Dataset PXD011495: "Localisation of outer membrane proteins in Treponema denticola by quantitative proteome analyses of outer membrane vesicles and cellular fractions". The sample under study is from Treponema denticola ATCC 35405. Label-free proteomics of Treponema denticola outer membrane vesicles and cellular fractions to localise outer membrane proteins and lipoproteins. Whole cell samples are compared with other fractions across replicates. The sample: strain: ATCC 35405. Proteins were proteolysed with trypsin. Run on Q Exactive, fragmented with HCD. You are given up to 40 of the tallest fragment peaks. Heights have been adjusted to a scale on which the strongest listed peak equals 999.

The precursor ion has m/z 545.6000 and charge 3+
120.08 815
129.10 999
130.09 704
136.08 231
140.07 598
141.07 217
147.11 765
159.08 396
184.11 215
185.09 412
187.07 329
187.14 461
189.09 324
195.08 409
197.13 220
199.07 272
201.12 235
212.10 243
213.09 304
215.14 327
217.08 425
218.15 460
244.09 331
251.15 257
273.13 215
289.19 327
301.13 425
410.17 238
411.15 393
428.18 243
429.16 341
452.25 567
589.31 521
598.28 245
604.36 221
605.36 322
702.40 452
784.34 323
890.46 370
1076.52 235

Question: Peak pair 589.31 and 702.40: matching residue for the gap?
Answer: The gap amounts to 113.09; the matching residue is leucine or isoleucine (L/I) at residue mass 113.08.

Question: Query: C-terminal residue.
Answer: Lysine [K].

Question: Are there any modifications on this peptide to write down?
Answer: No, nothing to report.

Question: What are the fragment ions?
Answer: 147.11 is y1 +K; 218.15 is y2 +A; 289.19 is y3 +A; 452.25 is y4 +Y; 589.31 is y5 +H; 702.40 is y6 +L; 890.46 is y8 +GM; 1076.52 is y10 +GE; 129.10 is y1-H2O; 130.09 is y1-NH3; 201.12 is y2-NH3; 212.10 is b2-H2O; 213.09 is b2-NH3; 428.18 is b4-H2O; 429.16 is b4-NH3; 598.28 is b6-H2O; 784.34 is b8-H2O; 159.08 is int(GE-CO); 187.07 is int(GE); 187.14 is int(TL-CO); 189.09 is int(TD-CO); 197.13 is int(TL-H2O); 199.07 is int(TD-H2O); 215.14 is int(TL); 217.08 is int(TD); 244.09 is int(GEG); 251.15 is int(LH); 273.13 is int(HY-CO); 301.13 is int(HY); 136.08 is immonium Y

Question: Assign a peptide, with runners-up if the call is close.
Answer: {"QTDTLGEGMLHYAAK": "99%"}

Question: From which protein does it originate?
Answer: Ankyrin repeat protein (TDE_2693, Q73J83), residues 872 to 886.

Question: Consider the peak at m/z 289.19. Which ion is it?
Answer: m/z 289.19 is assigned as y3, that is, the last 3 residues (AAK), charge 1+.

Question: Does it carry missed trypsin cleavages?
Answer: No, none.

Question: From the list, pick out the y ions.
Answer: y1, y2, y3, y4, y5, y6, y8 and y10.